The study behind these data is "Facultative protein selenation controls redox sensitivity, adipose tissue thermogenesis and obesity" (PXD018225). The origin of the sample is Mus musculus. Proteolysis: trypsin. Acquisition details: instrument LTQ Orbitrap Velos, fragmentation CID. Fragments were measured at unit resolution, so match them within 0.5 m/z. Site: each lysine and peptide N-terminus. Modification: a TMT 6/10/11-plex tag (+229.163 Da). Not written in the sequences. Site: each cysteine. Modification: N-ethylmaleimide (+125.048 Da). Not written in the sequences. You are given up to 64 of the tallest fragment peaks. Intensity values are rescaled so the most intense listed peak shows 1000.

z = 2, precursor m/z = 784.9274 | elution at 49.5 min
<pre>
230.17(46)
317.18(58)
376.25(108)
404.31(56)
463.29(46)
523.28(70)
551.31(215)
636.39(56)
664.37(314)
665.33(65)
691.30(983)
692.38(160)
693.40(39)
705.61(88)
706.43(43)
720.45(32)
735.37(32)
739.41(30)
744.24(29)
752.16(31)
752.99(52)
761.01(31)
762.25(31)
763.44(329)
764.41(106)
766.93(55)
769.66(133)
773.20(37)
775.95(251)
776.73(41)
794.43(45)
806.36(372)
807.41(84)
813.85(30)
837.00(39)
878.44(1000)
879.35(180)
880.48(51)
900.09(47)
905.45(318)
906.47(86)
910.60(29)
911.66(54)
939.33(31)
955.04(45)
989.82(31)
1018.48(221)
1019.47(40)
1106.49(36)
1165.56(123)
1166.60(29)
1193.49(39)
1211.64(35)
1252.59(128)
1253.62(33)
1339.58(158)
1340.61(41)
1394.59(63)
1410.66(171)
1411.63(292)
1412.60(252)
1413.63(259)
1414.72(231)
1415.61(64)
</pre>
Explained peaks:
317.18	b1
376.25	y1 or a2
404.31	b2
463.29	y2
523.28	a3
551.31	b3
636.39	a4
664.37	b4
665.33	b4 M+1
691.30	y3
692.38	y3 M+1
763.44	b5
764.41	b5 M+1
775.95	parent-H2O²⁺
806.36	y4
807.41	y4 M+1
878.44	b6
879.35	b6 M+1
905.45	y5
906.47	y5 M+1
1018.48	y6
1019.47	y6 M+1
1106.49	b7
1165.56	y7
1166.60	y7 M+1
1193.49	b8
1252.59	y8
1253.62	y8 M+1
Candidate peptides: {"SSFLVDCSK": 0.99}
Mods: only the fixed ones
Elemental formula: C64[13C]8H115N13[15N]2O21S
Monoisotopic mass: 1567.8322 Da
Explained intensity: 67%
Bond coverage: 8 of 8
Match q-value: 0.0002
From protein: Filamin-B (Flnb, Q80X90)
Protein positions: 2531-2539
Organism: Mus musculus